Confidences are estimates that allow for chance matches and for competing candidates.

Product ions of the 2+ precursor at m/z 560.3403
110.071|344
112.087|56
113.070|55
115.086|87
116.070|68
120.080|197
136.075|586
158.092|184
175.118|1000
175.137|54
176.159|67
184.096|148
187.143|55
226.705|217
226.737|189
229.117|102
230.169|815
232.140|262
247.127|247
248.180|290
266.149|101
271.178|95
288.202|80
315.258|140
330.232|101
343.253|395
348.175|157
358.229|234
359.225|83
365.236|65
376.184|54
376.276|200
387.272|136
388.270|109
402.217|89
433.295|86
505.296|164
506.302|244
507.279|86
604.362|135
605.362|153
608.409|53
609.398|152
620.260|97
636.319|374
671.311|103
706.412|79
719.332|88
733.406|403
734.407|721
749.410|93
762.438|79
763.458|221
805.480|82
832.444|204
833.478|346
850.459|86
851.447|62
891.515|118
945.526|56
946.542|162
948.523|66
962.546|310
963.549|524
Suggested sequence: [+229.1629]-QFVEVLR
Match confidence: 99%
Close rivals: none close
Elemental formula: C49[13C]4H87N12[15N]O13
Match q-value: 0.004
Ions assigned:
112.087 → Imm-R-NH3
120.080 → Imm-F
158.092 → y1-NH3
175.118 → y1
230.169 → cleaved tag
271.178 → y2-NH3
288.202 → y2
330.232 → a1
358.229 → b1
376.184 → internal FVE
387.272 → y3
505.296 → b2
604.362 → b3
733.406 → b4
762.438 → y6

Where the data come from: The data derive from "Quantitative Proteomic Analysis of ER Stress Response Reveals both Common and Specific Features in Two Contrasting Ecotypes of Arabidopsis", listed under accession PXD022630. The sample comes from Arabidopsis thaliana. Sample details: material: whole seedlings. Proteins were proteolysed with trypsin. Acquired on Q Exactive with HCD.